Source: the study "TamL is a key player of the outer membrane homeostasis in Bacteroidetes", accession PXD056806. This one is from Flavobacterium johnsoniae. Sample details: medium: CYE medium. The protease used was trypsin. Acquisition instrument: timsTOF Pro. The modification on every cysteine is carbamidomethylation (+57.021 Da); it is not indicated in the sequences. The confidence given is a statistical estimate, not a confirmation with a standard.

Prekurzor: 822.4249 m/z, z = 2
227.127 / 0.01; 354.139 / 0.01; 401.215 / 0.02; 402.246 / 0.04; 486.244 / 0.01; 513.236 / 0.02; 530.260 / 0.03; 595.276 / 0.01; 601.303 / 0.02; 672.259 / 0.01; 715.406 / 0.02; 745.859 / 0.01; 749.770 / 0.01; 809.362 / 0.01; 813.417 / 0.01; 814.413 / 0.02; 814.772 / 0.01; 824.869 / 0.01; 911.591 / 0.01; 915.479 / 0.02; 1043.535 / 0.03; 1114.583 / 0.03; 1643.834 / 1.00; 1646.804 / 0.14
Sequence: TGNKEAQAEEALLNR, very likely
PTMs: none
Theoretical neutral mass: 1642.8275 Da
Precursor error: +4.7 ppm
Matched intensity: 80%
Source protein: Ribosome-binding ATPase YchF (ychF, A5FH20)
Species: Flavobacterium johnsoniae
Labelled peaks:
* 401.215 = b4
* 402.246 = y3
* 513.236 = b5-NH3
* 530.260 = b5
* 601.303 = b6
* 715.406 = y6
* 813.417 = prec-H2O++
* 915.479 = y8
* 1043.535 = y9
* 1114.583 = y10
* 1643.834 = prec